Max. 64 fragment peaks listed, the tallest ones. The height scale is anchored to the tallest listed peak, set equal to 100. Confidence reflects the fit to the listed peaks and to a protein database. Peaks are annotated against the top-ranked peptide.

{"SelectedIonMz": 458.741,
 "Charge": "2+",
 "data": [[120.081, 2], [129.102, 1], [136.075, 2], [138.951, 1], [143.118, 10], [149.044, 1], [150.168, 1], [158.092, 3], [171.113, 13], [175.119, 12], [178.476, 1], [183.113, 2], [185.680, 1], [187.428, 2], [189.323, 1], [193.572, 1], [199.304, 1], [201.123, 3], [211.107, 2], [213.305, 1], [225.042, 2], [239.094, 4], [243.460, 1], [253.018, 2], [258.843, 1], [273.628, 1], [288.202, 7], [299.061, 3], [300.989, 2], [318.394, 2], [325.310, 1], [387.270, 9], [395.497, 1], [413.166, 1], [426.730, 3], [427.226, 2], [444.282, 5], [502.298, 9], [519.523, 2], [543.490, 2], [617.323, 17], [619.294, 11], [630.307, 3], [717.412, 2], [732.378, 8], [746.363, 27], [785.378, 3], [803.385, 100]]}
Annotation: [(143.118, "a2"), (158.092, "y1-NH3"), (171.113, "b2"), (175.119, "y1"), (288.202, "y2"), (387.270, "y3"), (502.298, "y4"), (617.323, "y5"), (746.363, "y6"), (785.378, "y7-H2O"), (803.385, "y7")]
Putative IDs:
1. LGEDDVIR, very strong, 99%
PTMs: none
Elemental formula: C38H65N11O15
Calculated mass: 915.4662 Da
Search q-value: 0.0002
Order not shown by the fragments: none

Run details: Taxonomy: Arabidopsis thaliana. Sample conditions: strain: Col-0; extract: anti-YFP co-immunoprecipitate. The sample was digested using trypsin. The instrument used was Q Exactive. Fragments with a clear isotope pattern were recalculated as singly charged ions.